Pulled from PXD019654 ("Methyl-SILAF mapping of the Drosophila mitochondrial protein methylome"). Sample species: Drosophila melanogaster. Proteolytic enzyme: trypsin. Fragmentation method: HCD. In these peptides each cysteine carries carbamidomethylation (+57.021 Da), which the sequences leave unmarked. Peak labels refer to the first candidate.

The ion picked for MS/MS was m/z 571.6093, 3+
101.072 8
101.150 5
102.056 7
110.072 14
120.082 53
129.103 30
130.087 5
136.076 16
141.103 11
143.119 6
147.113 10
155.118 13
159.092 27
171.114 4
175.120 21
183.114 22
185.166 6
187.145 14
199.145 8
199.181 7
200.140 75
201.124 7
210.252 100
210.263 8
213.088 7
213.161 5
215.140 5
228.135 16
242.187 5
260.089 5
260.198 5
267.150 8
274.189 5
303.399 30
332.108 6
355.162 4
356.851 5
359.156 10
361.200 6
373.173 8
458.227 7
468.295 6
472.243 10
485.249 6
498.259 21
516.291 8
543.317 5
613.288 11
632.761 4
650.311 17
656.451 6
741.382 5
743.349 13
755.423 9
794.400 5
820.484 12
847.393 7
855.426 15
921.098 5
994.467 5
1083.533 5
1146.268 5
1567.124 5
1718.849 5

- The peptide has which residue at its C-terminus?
  R, that is, arginine.

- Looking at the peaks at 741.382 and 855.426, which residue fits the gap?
  The gap is 114.044, which matches asparagine (N), residue mass 114.043.

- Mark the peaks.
  175.120 y(1)
361.200 y(2)
498.259 y(3)
613.288 y(4)
741.382 y(5)
855.426 y(6)
1083.533 y(8)
650.311 y(10)(2+)
743.349 y(11)(2+)
228.135 b(2)
200.140 a(2)
332.108 internal SED
102.056 immonium E
110.072 immonium H
159.092 immonium W

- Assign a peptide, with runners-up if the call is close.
  NIWSEDLNKDHWR
How sure: very likely
Alternative assignments: none in contention

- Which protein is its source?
  Glutamyl-tRNA(Gln) amidotransferase subunit A, mitochondrial (GatA, Q9VE09), residues 143 to 155.

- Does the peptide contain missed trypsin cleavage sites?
  1 found, after K9.

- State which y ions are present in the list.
  y1, y2, y3, y4, y5, y6, y8, y10 and y11.